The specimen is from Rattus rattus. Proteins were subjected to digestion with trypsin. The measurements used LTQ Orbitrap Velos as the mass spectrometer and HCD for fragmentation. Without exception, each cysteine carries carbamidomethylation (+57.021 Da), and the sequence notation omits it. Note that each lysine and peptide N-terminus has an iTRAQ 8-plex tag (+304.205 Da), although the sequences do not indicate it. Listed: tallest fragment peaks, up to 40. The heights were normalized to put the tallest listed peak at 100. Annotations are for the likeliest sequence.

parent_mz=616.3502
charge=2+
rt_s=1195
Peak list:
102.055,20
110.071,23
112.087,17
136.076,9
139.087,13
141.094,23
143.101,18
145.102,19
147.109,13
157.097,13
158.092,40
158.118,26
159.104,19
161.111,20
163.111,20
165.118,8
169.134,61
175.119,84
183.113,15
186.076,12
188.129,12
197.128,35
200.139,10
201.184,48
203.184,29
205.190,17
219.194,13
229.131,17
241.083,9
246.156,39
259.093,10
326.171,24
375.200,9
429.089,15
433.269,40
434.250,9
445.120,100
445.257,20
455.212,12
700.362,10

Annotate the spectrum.
immonium E (102.055), immonium R-NH3 (112.087), y1-NH3 (158.092), y1 (175.119), y2-NH3 (229.131), y2 (246.156), PVE internal (326.171), y3 (375.200), b1 (433.269), PVEE internal (455.212), y6 (700.362)

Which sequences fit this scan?
1) QVPVEEAR: firm

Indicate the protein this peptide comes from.
Ras-related protein Ral-B (Ralb, P36860, Rattus norvegicus), residues 137 to 144.

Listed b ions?
b1.

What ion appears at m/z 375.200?
m/z: 375.200 | Ion: y3 | Description: the last 3 residues (EAR), charge 1+